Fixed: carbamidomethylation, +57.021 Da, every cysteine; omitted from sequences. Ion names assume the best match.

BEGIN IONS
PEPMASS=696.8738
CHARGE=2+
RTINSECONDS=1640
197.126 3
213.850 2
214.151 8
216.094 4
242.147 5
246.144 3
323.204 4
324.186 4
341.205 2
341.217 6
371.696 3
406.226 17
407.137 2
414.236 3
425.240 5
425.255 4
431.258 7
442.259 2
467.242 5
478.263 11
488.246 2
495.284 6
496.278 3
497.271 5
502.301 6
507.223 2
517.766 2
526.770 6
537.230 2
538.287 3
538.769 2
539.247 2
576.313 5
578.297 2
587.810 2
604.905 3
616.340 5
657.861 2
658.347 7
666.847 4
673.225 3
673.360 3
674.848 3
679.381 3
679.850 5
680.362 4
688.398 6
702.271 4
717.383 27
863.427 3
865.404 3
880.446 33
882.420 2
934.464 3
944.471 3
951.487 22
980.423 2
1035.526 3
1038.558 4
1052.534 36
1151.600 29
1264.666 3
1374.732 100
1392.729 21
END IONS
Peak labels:
y4: 431.258
y5 +A: 502.301
y6 +N: 616.340
y7 +T: 717.383
y8 +Y: 880.446
y9 +A: 951.487
y10 +T: 1052.534
y10++: 526.770
y11 +V: 1151.600
b2 +QL: 242.147
b3 +V: 341.217
b4 +T: 442.259
y4-NH3: 414.236
y8-NH3: 863.427
y9-NH3: 934.464
y9-H2O++: 467.242
y10-H2O++: 517.766
b3-H2O: 323.204
b3-NH3: 324.186
b4-NH3: 425.240
b5-H2O: 495.284
b5-NH3: 496.278
b6-H2O: 658.347
b9-H2O: 944.471
a2: 214.151
Top candidate: QLVTAYTNANLGK
Est. probability: 99%
Modifications: none; Elemental formula: C61H101N17O20; Calculated monoisotopic mass: 1391.7409 Da; Share of listed intensity explained: 48%; Cleavages seen: 8 of 12; From protein: S-layer protein (rsaA, P35828); Neutral mass: 1391.733 Da; Specificity: one end was not made by the enzyme; Order taken from the database: Q1-L2, N10-K13

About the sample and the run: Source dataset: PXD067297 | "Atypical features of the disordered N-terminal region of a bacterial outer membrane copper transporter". Source organism: Caulobacter vibrioides NA1000. Conditions of this sample: strain: NA1000; medium: PYE. Proteins were subjected to digestion with trypsin. Acquisition instrument: timsTOF Pro.